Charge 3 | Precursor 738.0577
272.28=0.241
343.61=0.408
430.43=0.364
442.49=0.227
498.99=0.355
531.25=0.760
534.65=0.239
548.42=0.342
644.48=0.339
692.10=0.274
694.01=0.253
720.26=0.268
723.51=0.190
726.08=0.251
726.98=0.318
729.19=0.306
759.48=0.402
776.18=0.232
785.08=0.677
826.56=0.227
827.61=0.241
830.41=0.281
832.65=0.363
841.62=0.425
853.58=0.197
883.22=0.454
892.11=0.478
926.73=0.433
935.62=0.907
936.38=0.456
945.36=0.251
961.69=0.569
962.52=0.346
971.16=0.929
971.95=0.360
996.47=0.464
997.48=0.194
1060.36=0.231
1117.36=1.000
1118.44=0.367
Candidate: INRVETIGLVGDDADITSAPR
How sure: near certain
Modified residues: none
Calculated monoisotopic mass: 2211.1495 Da
Explained intensity: 64%
Source protein: Large ribosomal subunit protein bL21m (BEMITA_LOCUS2145, A0A9N9ZZI5)
Protein positions: 180-200
Taxon: Bemisia tabaci
Neutral mass: 2211.151 Da
Residues the ladder does not order: I1-I7, P20-R21
Assignments: y2 = 272.28; y4 = 430.43; b8++ = 442.49; b9++ = 498.99; y5 = 531.25; b10++ = 548.42; y6 = 644.48; b13++ = 692.10; y14++ = 694.01; y7 = 759.48; b15++ = 785.08; b7 = 826.56; y8 = 830.41; b16++ = 841.62; b17++ = 892.11; b18++ = 935.62; y9 = 945.36; b19++ = 971.16; b9 = 996.47; b9 isotope = 997.48; y10 = 1060.36; y11 = 1117.36; y11 isotope = 1118.44

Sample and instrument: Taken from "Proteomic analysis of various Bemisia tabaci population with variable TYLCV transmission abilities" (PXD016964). The sample under study is from Bemisia tabaci. Recorded for this sample: material: whole adult insects; medium: cotton seedlings. Digestion: trypsin. What were the spectra measured on? LTQ Orbitrap Velos. Fragment masses are of low resolution, good to about 0.5 m/z.